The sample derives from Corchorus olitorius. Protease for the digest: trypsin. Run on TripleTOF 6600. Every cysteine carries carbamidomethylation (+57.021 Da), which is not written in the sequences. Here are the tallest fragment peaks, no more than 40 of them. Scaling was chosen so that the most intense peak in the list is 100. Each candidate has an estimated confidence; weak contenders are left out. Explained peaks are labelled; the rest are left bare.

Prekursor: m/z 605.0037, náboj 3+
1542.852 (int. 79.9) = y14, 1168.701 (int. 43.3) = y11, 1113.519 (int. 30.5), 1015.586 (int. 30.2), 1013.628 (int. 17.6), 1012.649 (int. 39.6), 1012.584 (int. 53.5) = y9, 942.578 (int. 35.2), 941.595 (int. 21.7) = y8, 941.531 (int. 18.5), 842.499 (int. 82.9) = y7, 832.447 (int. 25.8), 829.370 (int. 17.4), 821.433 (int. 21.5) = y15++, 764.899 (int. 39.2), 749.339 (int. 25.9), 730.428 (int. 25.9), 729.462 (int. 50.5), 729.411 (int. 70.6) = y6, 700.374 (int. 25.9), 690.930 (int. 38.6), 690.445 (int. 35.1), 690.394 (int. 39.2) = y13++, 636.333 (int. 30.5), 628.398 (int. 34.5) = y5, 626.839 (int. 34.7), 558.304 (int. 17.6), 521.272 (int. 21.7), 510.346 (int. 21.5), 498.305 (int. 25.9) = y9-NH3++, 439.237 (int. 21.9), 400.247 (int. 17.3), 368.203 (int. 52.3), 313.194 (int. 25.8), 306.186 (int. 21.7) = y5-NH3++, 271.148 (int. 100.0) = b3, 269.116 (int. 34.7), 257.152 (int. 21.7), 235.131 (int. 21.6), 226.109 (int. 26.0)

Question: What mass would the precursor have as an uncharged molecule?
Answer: Mass (neutral) 1811.989 Da, computed as (m/z − 1.00728) × 3.

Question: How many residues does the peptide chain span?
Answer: The peptide has 17 residues.

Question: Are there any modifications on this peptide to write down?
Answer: No modifications to list.

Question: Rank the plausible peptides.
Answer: GNVYPNGVAVITLDRPK
Est. probability: 0.99
Close rivals: none

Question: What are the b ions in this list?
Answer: b3.